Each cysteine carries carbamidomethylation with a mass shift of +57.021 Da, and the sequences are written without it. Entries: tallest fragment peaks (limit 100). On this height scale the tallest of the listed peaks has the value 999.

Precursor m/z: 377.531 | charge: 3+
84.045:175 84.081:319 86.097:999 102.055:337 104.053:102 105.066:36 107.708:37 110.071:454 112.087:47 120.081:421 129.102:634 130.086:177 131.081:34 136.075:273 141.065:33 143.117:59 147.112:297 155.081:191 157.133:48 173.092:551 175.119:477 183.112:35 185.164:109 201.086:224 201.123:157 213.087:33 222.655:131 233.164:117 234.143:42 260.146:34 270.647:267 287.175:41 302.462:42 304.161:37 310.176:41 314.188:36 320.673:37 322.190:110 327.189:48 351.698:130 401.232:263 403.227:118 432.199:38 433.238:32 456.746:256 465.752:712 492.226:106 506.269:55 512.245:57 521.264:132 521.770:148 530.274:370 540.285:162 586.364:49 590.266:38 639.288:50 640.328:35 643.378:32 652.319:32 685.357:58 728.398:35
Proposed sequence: AEEVEEIRR
Confidence: 0.99
Other candidates: -
PTMs: none | Formula: C46H79N15O18 | Calculated mass: 1129.5728 Da | Cleavages seen: 7 of 8 | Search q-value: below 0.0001 | From protein: Paramyosin (100114679, A0A7M7H8N9) | Position in protein: 311-319 | Precursor neutral mass: 1129.571 Da | Residues whose order the peaks leave open: I7-R8
Explained peaks:
ion	m/z
immonium E-H2O	84.045
immonium L/I	86.097
immonium E	102.055
immonium R-NH3	112.087
a2	173.092
y1	175.119
b2	201.086
y3++	222.655
y4++	287.175
y5++	351.698
y6++	401.232
y7-H2O++	456.746
y7++	465.752
y8-H2O++	521.264
y8-H2O++ isotope	521.770
y8++	530.274
y5-NH3	685.357

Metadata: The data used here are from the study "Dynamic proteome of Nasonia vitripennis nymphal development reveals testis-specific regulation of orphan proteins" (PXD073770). The biological source of the sample is Nasonia vitripennis. Proteins were proteolysed with trypsin. The instrument was Q Exactive HF.